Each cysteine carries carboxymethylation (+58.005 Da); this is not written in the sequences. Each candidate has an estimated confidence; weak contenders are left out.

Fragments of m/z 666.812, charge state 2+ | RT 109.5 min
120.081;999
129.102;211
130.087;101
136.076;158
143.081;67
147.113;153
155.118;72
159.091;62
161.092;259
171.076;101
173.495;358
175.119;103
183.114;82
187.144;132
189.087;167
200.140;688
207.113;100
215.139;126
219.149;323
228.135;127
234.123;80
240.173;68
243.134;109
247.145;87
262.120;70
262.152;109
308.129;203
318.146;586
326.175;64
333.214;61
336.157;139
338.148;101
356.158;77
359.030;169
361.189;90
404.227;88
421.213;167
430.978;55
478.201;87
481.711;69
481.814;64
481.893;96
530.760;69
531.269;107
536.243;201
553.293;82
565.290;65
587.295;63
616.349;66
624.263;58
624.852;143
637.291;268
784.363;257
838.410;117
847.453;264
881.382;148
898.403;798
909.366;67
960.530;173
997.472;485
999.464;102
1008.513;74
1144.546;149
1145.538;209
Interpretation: TSFVNFTDICK, probability 99%
Modifications: only the fixed ones; Bonds covered: 9 of 10; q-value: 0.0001; Source protein: Eukaryotic translation initiation factor 2 subunit 2 (EIF2S2, P20042); Observed mass: 1331.609 Da; Residues whose order the peaks leave open: T1-S2
Fragment annotation: Imm-F at 120.081, y1-H2O at 129.102, y1-NH3 at 130.087, y1 at 147.113, a2 at 161.092, b2-H2O at 171.076, b2 at 189.087, internal-FV-CO at 219.149, internal-NF-CO at 234.123, internal-FV at 247.145, internal-NF at 262.120, y2 at 308.129, b3-H2O at 318.146, b3 at 336.157, internal-FVN at 361.189, y3 at 421.213, y4 at 536.243, y5 at 637.291, y6 at 784.363, y7-NH3 at 881.382, y7 at 898.403, y8 at 997.472, y9 at 1144.546

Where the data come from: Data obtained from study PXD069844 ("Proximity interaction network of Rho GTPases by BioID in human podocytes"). The sample was prepared from Homo sapiens. Protein digestion was performed with trypsin. The mass spectrometer was Orbitrap Fusion.